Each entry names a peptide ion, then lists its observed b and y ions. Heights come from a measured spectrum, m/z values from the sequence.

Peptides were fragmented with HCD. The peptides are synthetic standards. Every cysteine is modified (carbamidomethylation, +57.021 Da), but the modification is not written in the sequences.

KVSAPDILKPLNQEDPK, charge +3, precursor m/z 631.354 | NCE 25
147.113/3.0 y1
228.171/5.0 b2
244.166/99.0 y2
386.240/5.0 b4
470.740/7.0 y8^2
534.788/3.0 y9^2
598.320/4.0 b6
647.872/5.0 y11^2
711.404/5.0 b7
730.337/1.0 y6
753.912/9.0 y13^2
767.435/2.0 b14^2
789.430/3.0 y14^2
824.488/13.0 b8
824.949/100.0 b15^2
832.946/31.0 y15^2
882.481/19.0 y16^2
940.473/18.0 y8
952.583/5.0 b9
1068.568/2.0 y9

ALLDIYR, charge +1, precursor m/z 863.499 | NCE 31
175.119/40.0 y1
185.128/26.0 b2
338.182/13.0 y2
413.239/65.0 b4
451.266/100.0 y3
526.324/11.0 b5
566.293/10.0 y4

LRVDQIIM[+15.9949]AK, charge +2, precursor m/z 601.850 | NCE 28
147.113/29.6 y1
218.150/51.9 y2
270.192/7.4 b2
363.219/11.1 b6^2
365.185/48.1 y3
419.761/14.8 b7^2
478.269/22.2 y4
484.288/55.6 b4
493.279/25.9 b8^2
528.797/3.7 b9^2
591.353/3.7 y5
612.346/33.3 b5
719.412/25.9 y6
725.430/81.5 b6
834.439/3.7 y7
838.515/100.0 b7
933.507/18.5 y8
985.550/51.9 b8
1056.587/37.0 b9

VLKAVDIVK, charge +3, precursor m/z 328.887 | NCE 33
147.113/100.0 y1
213.160/11.0 b2
246.181/81.0 y2
341.255/3.0 b3
359.265/27.0 y3
386.750/15.0 y7^2
412.292/20.0 b4
474.292/36.0 y4
511.360/2.0 b5
573.361/23.0 y5
626.387/16.0 b6
644.398/93.0 y6
739.471/1.0 b7
772.493/18.0 y7